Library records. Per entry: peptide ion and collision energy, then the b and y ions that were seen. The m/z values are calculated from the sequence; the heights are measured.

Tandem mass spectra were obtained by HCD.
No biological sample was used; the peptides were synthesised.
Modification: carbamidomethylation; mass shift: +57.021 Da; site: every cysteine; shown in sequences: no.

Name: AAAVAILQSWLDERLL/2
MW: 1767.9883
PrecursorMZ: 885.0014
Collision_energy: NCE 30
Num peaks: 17
143.081 170 b2
214.119 763 b3
245.186 148 y2
313.187 614 b4
384.224 795 b5
401.287 231 y3
497.308 478 b6
530.330 655 y4
610.392 103 b7
645.357 365 y5
758.441 226 y6
944.520 300 y7
1031.552 726 y8
1159.611 648 y9
1272.695 999 y10
1385.779 464 y11
1456.816 414 y12

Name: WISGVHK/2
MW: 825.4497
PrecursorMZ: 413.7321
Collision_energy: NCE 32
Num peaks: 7
147.113 252 y1
284.172 379 y2
300.171 66 b2
440.262 93 y4
527.294 999 y5
543.293 32 b5
640.378 309 y6

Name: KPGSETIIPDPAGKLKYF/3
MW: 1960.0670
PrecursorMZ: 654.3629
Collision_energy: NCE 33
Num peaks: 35
166.086 220 y1
226.155 47 b2
283.176 10 b3
300.653 10 b6 2+
329.150 144 y2
357.195 12 b7 2+
378.226 15 y6 2+
413.737 38 b8 2+
413.745 38 y7 2+
457.245 90 y3
462.263 922 b9 2+
462.271 922 y8 2+
499.251 44 b5
519.777 51 b10 2+
519.785 51 y9 2+
568.303 221 b11 2+
568.311 221 y10 2+
570.329 59 y4
600.299 278 b6
624.853 25 y11 2+
681.395 12 y12 2+
696.380 65 b14 2+
713.383 999 b7
752.922 24 b15 2+
755.445 170 y6
816.970 15 b16 2+
826.467 714 b8
826.482 714 y7
923.520 445 b9
923.535 445 y8
1038.547 324 b10
1038.562 324 y9
1135.599 220 b11
1135.615 220 y10
1248.699 10 y11